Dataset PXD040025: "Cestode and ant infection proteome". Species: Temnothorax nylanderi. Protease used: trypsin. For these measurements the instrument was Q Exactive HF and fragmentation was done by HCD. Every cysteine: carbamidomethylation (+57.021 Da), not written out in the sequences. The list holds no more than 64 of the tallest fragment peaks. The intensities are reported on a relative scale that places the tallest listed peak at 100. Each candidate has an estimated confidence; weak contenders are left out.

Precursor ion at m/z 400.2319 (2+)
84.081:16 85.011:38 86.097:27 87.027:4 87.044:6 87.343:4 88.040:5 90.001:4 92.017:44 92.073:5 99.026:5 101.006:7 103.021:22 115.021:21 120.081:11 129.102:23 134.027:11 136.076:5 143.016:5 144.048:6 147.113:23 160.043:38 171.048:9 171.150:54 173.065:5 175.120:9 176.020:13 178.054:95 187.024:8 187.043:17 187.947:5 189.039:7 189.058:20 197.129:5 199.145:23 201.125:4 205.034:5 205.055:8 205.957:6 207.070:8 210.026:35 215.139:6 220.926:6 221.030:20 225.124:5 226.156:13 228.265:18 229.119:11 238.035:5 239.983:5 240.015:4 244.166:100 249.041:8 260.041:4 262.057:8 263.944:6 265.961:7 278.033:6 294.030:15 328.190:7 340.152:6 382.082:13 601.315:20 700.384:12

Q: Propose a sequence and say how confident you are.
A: VVELDPK (confidence 0.95)

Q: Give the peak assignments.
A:
84.08  imm(K-NH3)
86.10  imm(L/I)
88.04  imm(D)
129.10  y1-H2O
147.11  y1
171.15  a2
199.15  b2
226.16  y2-H2O
244.17  y2
328.19  b3
601.32  y5
700.38  y6